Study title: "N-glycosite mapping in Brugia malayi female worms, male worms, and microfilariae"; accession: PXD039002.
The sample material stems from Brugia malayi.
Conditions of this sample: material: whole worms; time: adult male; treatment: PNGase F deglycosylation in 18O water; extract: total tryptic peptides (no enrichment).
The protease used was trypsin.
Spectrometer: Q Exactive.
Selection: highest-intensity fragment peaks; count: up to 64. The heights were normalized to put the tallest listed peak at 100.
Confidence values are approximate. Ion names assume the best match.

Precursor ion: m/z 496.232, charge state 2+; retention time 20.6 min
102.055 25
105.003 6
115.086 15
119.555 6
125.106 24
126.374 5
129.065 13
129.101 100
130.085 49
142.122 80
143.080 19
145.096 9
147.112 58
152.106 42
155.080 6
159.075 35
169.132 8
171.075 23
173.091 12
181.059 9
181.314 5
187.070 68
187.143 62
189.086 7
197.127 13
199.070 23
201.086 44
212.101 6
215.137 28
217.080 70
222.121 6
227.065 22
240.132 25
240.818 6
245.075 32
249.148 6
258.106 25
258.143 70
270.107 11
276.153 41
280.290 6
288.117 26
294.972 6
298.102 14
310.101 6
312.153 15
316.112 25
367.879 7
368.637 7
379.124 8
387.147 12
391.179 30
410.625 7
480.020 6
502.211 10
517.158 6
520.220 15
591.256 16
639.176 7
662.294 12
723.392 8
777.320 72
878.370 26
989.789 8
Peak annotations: 147.112 -> y1 | 276.153 -> y2 | 391.179 -> y3 | 520.220 -> y4 | 591.256 -> y5 | 662.294 -> y6 | 777.320 -> y7 | 878.370 -> y8 | 215.137 -> b2 | 129.101 -> y1-H2O | 130.085 -> y1-NH3 | 258.143 -> y2-H2O | 502.211 -> y4-H2O | 197.127 -> b2-H2O | 312.153 -> b3-H2O | 187.143 -> a2 | 258.106 -> internal-DAA | 270.107 -> internal-TDA-H2O | 288.117 -> internal-TDA | 298.102 -> internal-AED-H2O | 316.112 -> internal-AED | 387.147 -> internal-DAAE | 102.055 -> immonium E
Suggested sequence: LTDAAEDEK [99%]
Formula: C40H66N10O19
Share of listed intensity explained: 51%
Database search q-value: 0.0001
From protein: ATP synthase subunit d, mitochondrial (Bma-atp-5, A0A0J9XXH7)
Organism: Brugia malayi
Observed mass: 990.449 Da